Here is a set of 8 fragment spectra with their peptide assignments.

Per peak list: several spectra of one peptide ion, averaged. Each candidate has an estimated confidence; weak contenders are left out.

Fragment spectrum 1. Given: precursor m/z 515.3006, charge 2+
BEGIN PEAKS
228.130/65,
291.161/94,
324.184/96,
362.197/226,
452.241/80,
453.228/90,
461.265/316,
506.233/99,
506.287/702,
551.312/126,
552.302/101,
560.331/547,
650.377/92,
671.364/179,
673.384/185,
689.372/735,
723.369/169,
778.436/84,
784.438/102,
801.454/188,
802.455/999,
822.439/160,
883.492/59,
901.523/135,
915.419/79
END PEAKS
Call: QVLEVVAGSK
Chance of being right: 99%
Other contenders: n/a
Chemical formula: C45H80N12O15
Peak assignments: b2 (228.130), y3 (291.161), b3-NH3 (324.184), y4 (362.197), b4-H2O (452.241), b4-NH3 (453.228), y5 (461.265), p-H2O++ (506.287), b5-H2O (551.312), y6 (560.331), b6-H2O (650.377), y7-H2O (671.364), y7 (689.372), b8-H2O (778.436), y8-H2O (784.438), y8 (802.455), y9 (901.523)

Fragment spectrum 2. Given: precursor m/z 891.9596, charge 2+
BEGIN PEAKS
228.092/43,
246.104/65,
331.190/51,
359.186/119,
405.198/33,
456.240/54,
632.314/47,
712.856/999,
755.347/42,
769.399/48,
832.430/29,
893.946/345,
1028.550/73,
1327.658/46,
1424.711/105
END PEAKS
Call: SSALPPSDPVTVNIEEK
Chance of being right: 90%
Other contenders: n/a
Chemical formula: C77H127N19O29
Peak assignments: b3-H2O (228.092), b3 (246.104), a4 (331.190), b4 (359.186), b5 (456.240), y5 (632.314), y13++ (712.856), b8 (755.347), y14++ (769.399), y7 (832.430), y9 (1028.550), y12 (1327.658), y13 (1424.711)

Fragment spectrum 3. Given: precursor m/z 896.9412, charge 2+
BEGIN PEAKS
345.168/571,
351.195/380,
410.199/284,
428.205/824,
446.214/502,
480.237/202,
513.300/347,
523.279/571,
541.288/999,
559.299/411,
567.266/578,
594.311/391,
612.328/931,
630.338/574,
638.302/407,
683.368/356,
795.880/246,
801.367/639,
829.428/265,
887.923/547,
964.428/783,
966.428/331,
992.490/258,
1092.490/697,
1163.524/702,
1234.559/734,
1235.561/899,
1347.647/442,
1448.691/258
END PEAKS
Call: TTAATIAAQYYASEGFK
Chance of being right: 99%
Other contenders: n/a
Chemical formula: C81H121N19O27
Peak assignments: b4 (345.168), y3 (351.195), b5-H2O (428.205), b5 (446.214), y4 (480.237), b6-H2O (541.288), b6 (559.299), y5 (567.266), b7-H2O (612.328), b7 (630.338), y6 (638.302), b8-H2O (683.368), y15++ (795.880), y7 (801.367), b9 (829.428), p-H2O++ (887.923), y8 (964.428), b10 (992.490), y9 (1092.490), y10 (1163.524), y11 (1234.559), y11 13C (1235.561), y12 (1347.647), y13 (1448.691)

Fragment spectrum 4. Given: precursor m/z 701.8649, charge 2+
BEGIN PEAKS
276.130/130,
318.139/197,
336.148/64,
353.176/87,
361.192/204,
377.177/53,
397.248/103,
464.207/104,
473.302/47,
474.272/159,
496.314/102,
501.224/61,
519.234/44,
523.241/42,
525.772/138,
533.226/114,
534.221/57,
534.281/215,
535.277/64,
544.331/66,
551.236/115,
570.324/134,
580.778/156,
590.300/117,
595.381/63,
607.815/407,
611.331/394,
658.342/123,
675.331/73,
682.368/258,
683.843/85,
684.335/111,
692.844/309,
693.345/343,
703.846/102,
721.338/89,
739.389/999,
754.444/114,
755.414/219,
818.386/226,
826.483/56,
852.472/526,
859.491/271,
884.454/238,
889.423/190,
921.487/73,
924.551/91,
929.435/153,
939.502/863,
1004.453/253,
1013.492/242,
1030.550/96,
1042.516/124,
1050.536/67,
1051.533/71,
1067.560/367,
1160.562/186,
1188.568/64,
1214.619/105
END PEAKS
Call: STFQSLGAHIWR
Chance of being right: 99%
Other contenders: n/a
Chemical formula: C64H95N19O17
Peak assignments: internal FQ (276.130), b3-H2O (318.139), b3 (336.148), y2 (361.192), internal TFQ (377.177), b4 (464.207), y3 (474.272), a5 (523.241), y9-NH3++ (525.772), b5-H2O (533.226), b5-H2O 13C (534.221), y9++ (534.281), b5 (551.236), y10++ (607.815), y4 (611.331), y11++ (658.342), y5 (682.368), p-H2O++ (692.844), p-NH3++ (693.345), b7 (721.338), y6 (739.389), y7 (852.472), y8-H2O (921.487), b9 (929.435), y8 (939.502), b10 (1042.516), y9-NH3 (1050.536), y9-NH3 13C (1051.533), y9 (1067.560), y10 (1214.619)

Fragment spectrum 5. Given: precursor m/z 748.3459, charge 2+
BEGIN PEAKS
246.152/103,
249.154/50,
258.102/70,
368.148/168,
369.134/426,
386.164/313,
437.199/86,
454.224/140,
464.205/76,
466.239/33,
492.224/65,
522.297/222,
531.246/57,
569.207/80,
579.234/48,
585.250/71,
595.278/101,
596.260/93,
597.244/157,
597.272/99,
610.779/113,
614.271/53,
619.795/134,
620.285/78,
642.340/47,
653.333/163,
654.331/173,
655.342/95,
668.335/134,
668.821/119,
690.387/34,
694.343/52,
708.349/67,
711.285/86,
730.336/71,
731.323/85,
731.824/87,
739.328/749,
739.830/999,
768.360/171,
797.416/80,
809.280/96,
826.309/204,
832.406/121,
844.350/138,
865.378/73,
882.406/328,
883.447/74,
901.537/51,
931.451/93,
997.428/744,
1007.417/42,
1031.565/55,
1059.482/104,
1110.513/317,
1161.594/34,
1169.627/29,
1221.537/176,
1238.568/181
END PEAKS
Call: QEQIDNDMYLAR
Chance of being right: 99%
Other contenders: n/a
Chemical formula: C62H98N18O23S
Peak assignments: y2 (246.152), b2 (258.102), b3-H2O (368.148), b3-NH3 (369.134), b3 (386.164), y4 (522.297), b5-H2O (596.260), b5-NH3 (597.244), y10-H2O++ (610.779), b5 (614.271), y10++ (619.795), y5 (653.333), b6-NH3 (711.285), p-H2O++ (739.328), p-NH3++ (739.830), y6 (768.360), b7-NH3 (826.309), y7-NH3 (865.378), y7 (882.406), y8 (997.428), y9 (1110.513), y10-NH3 (1221.537), y10 (1238.568)

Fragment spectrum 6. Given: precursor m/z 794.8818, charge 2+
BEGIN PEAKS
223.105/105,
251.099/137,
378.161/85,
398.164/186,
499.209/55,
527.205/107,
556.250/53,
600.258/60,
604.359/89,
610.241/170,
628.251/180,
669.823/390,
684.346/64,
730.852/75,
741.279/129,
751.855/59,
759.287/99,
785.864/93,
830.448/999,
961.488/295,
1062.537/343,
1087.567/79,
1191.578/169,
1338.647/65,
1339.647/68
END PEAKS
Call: SYFETMPESELKK
Chance of being right: 99%
Other contenders: n/a
Chemical formula: C71H109N15O24S
Peak assignments: a2 (223.105), b2 (251.099), internal FET (378.161), b3 (398.164), a4 (499.209), b4 (527.205), internal PESEL (556.250), a5 (600.258), y5 (604.359), b5-H2O (610.241), b5 (628.251), y11++ (669.823), internal PESELK (684.346), b6-H2O (741.279), b6 (759.287), p-H2O++ (785.864), y7 (830.448), y8 (961.488), y9 (1062.537), y10 (1191.578), y11 (1338.647), y11 13C (1339.647)

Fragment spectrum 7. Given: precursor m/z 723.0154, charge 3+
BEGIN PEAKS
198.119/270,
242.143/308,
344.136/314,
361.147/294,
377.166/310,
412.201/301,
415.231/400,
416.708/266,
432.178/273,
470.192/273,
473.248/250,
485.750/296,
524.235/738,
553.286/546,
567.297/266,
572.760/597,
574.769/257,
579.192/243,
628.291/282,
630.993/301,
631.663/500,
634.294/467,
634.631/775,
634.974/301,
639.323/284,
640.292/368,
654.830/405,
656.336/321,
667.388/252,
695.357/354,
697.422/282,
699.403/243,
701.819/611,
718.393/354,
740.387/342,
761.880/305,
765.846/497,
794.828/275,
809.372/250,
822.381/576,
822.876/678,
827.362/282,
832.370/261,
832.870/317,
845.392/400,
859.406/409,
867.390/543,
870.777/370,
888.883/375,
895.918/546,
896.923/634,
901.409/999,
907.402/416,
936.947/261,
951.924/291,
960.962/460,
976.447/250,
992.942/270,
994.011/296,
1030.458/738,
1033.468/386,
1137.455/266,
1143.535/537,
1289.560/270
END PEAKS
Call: TFQFLQQMLEYYQHYK
Chance of being right: 99%
Other contenders: n/a
Chemical formula: C103H143N23O27S
Peak assignments: b4 (524.235), y14+++ (640.292), y10++ (701.819), y11++ (765.846), y12++ (822.381), y12++ 13C (822.876), y13++ (895.918), y6 (901.409), y7 (1030.458), y15++ (1033.468), y8 (1143.535)

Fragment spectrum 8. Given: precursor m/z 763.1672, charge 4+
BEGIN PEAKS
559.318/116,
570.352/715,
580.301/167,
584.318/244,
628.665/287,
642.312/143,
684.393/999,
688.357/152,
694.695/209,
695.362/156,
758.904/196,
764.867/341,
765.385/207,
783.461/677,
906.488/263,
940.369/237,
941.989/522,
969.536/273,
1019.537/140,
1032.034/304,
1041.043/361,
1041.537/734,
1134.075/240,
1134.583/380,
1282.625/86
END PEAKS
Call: TLLHDKPTPIADRPTPEPTWVNPTKPK
Chance of being right: 90%
Other contenders: n/a
Chemical formula: C139H221N37O40
Peak assignments: y5 (570.352), b5 (580.301), y10++ (584.318), y6 (684.393), y12-H2O++ (688.357), p-NH3++++ (758.904), y7 (783.461), b8 (906.488), b17++ (941.989), y8 (969.536), b19-H2O++ (1032.034), b19++ (1041.043), b19++ 13C (1041.537), b20++ (1134.075), b20++ 13C (1134.583)

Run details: The specimen is from Zea mays. Fragmentation was done with CID.